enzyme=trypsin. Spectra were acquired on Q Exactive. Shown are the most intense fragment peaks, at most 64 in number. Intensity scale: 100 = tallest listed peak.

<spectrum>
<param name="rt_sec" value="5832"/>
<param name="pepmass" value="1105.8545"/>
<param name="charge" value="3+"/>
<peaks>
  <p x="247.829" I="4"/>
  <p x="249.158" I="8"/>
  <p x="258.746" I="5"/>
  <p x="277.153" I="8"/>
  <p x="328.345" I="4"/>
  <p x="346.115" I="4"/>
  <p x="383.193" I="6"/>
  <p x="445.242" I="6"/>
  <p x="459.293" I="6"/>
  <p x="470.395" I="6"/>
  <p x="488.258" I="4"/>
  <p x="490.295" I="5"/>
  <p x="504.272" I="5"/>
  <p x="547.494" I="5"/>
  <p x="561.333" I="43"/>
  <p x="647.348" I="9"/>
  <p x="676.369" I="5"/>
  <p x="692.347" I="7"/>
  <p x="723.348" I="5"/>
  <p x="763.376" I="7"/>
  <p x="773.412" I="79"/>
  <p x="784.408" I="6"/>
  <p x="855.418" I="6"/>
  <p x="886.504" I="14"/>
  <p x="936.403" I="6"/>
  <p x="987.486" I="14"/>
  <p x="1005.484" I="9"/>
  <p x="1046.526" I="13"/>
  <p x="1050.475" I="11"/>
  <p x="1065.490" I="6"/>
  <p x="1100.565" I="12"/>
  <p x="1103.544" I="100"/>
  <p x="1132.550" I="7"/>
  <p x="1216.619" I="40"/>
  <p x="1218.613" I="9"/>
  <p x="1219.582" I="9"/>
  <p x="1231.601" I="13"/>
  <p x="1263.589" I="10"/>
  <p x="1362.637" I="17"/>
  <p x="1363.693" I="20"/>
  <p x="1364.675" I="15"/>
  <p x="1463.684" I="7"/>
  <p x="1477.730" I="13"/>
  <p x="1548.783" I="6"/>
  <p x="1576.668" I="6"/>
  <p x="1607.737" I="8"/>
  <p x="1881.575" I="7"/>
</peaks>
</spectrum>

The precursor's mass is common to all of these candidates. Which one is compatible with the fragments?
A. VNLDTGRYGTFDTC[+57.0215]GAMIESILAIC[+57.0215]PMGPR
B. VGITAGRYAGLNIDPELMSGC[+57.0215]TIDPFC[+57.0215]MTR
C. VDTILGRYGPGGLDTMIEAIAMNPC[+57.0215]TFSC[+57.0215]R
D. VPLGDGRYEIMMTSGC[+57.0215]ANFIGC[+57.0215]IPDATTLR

Answer D: VPLGDGRYEIMMTSGC[+57.0215]ANFIGC[+57.0215]IPDATTLR. Number of matched b and y ions: 0 for A, 1 for B, 2 for C and 18 for D.

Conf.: near certain
Peak identities: y(4) at 490.295; y(5) at 561.333; y(6) at 676.369; y(7) at 773.412; y(8) at 886.504; y(9) at 1046.526; y(10) at 1103.544; y(11) at 1216.619; y(12) at 1363.693; y(13) at 1477.730; y(14) at 1548.783; b(9) at 987.486; b(10) at 1100.565; b(11) at 1231.601; b(12) at 1362.637; b(13) at 1463.684; b(15) at 1607.737; b(19)++ at 1050.475; b(13)-H2O++ at 723.348; b(23)-NH3++ at 1263.589; C[+57.0215]AN internal at 346.115